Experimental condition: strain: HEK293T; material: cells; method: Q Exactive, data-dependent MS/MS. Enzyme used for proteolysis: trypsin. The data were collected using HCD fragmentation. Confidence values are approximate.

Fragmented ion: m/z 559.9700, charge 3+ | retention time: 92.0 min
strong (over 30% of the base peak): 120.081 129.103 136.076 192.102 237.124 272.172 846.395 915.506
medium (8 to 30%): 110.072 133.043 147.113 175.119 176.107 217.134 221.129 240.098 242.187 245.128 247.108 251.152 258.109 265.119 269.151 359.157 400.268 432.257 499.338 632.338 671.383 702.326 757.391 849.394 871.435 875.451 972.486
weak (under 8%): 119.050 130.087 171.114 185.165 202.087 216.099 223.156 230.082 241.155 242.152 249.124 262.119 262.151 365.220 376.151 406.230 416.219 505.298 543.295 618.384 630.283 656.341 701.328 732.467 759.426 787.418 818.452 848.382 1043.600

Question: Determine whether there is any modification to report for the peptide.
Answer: Modifications to report: none.

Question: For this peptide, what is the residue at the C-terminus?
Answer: K (lysine).

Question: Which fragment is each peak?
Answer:
147.113,y1 +K
400.268,y3 +PR
499.338,y4 +V
671.383,y6 +GD
818.452,y7 +F
915.506,y8 +P
1043.600,y9 +K
265.119,b2 +YT
129.103,y1-H2O
130.087,y1-NH3
247.108,b2-H2O
376.151,b3-H2O
757.391,b13-H2O^2
237.124,a2
359.157,int(TEQ)
120.081,imm(F)
136.076,imm(Y)

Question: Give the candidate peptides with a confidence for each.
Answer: YTEQLKPFGDVPRK 0.99
Likely also present: FTNTYQAFK, charge 2, m/z 560.28; its peaks: b2 249.124, y3 365.220, y5 656.341, y7 871.435, y8 972.486